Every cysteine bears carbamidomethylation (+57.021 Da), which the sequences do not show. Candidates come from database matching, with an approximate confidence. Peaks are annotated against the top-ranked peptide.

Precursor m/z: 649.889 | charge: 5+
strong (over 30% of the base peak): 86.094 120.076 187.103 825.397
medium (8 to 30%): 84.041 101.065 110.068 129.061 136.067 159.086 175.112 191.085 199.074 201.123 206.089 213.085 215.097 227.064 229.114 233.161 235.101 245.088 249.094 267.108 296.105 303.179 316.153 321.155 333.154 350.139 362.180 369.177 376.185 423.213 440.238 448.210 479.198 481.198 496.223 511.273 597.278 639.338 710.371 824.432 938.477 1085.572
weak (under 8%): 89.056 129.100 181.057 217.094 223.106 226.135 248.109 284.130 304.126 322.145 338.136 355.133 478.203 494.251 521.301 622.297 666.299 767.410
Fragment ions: Imm-L/I at 86.094 | y1 at 175.112 | b2-NH3 at 213.085 | y2 at 303.179 | b5-NH3^2 at 304.126 | internal FSS at 322.145 | internal FGQ at 333.154 | internal SYS at 338.136 | b3-NH3 at 350.139 | internal DIF at 376.185 | y3-NH3 at 423.213 | y3 at 440.238 | b4-H2O at 478.203 | b4-NH3 at 479.198 | b8^2 at 481.198 | y4-NH3 at 494.251 | b4 at 496.223 | y4 at 511.273 | y5-NH3 at 622.297 | y5 at 639.338 | y6 at 767.410 | y7 at 824.432
Ranking:
1. QTHEQSYSQQDFDDIFSSMFGQQAHQR - highly likely
Calculated monoisotopic mass: 3244.3905 Da; Explained intensity: 30%; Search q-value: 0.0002; Neutral mass: 3244.409 Da

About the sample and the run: The peptides result from digestion with trypsin.